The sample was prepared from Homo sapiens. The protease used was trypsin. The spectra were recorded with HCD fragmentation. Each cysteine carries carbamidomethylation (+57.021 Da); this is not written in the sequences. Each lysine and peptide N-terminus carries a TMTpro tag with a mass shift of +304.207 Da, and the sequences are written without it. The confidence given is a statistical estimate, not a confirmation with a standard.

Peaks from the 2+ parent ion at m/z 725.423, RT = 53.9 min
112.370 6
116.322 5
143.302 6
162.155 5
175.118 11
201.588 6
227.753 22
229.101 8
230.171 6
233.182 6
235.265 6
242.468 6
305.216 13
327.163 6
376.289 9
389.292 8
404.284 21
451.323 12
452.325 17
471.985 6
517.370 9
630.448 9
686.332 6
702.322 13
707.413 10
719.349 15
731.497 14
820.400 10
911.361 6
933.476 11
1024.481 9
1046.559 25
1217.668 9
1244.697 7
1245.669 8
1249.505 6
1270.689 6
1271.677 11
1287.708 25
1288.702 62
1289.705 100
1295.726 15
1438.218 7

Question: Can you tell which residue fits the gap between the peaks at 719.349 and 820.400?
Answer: The gap equals 101.051 and corresponds to threonine (T), which has a residue mass of 101.048.

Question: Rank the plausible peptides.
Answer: {"VILTPMTAGSR": "almost certain, 99%"}

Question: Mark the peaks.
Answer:
y1 175.118
cleaved tag 305.216
a1 376.289
b1 404.284
b2 517.370
b3 630.448
y7-NH3 702.322
y7 719.349
b4 731.497
y8 820.400
y9 933.476
y10 1046.559